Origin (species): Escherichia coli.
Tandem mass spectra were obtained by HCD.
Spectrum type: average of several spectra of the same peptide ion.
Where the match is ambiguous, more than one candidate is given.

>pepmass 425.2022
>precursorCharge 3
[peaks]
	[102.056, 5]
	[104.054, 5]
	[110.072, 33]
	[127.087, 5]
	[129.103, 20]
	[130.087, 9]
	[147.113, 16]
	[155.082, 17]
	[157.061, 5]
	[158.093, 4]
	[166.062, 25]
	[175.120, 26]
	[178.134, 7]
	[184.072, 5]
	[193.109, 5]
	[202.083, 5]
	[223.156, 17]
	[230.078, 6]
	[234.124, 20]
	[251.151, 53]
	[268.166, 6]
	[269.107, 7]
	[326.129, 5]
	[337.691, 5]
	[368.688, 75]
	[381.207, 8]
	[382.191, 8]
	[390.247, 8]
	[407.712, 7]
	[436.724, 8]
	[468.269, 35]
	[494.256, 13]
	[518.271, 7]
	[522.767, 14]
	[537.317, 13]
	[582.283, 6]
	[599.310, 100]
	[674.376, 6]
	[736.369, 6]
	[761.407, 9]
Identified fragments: 102.056 imm. E, 110.072 imm. H, 158.093 y1-NH3+, 175.120 y1+, 202.083 a2+, 230.078 b2+, 337.691 y5++, 381.207 y6++, 390.247 y3+, 436.724 y7-H2O++, 494.256 y8++, 522.767 y9++, 537.317 y4+, 674.376 y5+, 761.407 y6+
Peptide: NDGPESHFSKR [99%]
Molecular formula: C53H80N18O19